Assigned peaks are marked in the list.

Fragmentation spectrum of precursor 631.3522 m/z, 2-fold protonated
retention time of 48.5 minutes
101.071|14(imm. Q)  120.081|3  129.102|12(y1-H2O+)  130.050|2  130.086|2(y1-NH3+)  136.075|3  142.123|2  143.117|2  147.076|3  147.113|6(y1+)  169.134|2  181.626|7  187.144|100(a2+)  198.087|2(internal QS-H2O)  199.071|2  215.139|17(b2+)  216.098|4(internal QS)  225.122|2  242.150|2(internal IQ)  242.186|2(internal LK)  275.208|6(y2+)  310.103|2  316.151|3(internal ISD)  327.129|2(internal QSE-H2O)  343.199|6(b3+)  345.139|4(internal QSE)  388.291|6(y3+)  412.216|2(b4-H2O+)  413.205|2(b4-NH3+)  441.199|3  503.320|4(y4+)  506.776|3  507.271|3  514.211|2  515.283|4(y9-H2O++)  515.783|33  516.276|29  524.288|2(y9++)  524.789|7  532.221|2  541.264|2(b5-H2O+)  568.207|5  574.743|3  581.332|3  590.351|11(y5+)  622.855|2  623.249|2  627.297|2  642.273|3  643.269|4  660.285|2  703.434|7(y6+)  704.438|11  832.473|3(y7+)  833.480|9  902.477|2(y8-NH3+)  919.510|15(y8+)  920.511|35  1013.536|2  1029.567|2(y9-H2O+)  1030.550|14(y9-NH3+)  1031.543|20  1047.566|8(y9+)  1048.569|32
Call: TIQSEISDLKK (0.99)
Mods: none | Molecular formula: C54H96N14O20 | Monoisotopic mass: 1260.6925 Da | Error: -2.1 ppm | Intensity explained: 52% | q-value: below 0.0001 | Residues whose order the peaks leave open: T1-I2

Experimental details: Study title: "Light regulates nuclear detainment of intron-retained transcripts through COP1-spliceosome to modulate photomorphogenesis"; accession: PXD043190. organism=Arabidopsis thaliana. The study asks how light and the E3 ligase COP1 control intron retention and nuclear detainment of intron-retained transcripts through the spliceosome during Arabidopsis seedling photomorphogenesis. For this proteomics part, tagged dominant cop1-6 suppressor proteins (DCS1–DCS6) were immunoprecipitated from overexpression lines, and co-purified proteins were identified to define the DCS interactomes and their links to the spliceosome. Experimental condition: genotype: DCS1 overexpression (YFP tag); treatment: immunoprecipitation bait DCS1 (YFP tag). Digest: trypsin. Data were collected with HCD fragmentation on Orbitrap Fusion.